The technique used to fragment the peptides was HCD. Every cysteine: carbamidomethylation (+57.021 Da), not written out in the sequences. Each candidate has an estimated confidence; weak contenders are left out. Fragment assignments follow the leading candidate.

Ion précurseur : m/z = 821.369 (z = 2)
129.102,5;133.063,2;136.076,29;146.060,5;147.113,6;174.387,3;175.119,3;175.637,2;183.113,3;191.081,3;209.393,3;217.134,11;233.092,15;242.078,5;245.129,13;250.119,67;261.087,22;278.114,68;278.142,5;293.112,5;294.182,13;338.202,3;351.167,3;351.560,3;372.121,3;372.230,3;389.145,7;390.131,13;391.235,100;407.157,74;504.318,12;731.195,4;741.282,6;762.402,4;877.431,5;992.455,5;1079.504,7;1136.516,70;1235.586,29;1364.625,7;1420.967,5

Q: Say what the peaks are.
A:
y1-H2O: 129.102
imm(Y): 136.076
y1: 147.113
internal-PF-CO: 217.134
internal-PF: 245.129
a2: 250.119
b2-NH3: 261.087
b2: 278.114
internal-YE: 293.112
y2: 294.182
b3-H2O: 389.145
b3-NH3: 390.131
y3: 391.235
b3: 407.157
y4: 504.318
y6: 762.402
y7: 877.431
y8: 992.455
y10: 1136.516
y11: 1235.586
y12: 1364.625

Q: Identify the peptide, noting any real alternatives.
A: NYEVGSDDEEIPFK
ID confidence: 0.99

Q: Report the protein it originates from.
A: E3 ubiquitin-protein ligase RNF113A (RNF113A, O15541), residues 248 to 261.

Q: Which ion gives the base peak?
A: Peak at m/z 391.235, assigned y3: the last 3 residues (PFK), charge 1+.

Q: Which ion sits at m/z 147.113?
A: The annotation at m/z 147.113 is y1, which stands for the last residue (K), charge 1+.